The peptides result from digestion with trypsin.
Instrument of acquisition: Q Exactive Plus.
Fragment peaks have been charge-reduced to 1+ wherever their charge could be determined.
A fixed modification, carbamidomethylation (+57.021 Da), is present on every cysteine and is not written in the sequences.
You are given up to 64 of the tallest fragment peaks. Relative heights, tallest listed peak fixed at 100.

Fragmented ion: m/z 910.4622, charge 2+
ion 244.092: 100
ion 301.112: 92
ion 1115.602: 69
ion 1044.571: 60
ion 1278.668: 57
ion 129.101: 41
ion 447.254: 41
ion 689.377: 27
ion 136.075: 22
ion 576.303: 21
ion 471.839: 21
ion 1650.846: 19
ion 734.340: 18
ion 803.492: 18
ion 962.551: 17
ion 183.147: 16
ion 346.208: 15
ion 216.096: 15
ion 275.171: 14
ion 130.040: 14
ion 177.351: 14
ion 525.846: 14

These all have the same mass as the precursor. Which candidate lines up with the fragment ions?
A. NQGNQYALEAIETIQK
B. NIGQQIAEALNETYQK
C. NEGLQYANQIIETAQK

C, that is, NEGLQYANQIIETAQK. Count the b and y ions that match: 1 for A, 1 for B and 10 for C.

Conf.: near certain, 99%
Assigned peaks: 129.101 = y1-H2O, 136.075 = immonium Y, 216.096 = a2, 244.092 = b2, 275.171 = y2, 301.112 = b3, 346.208 = y3, 447.254 = y4, 576.303 = y5, 689.377 = y6, 1044.571 = y9, 1115.602 = y10, 1278.668 = y11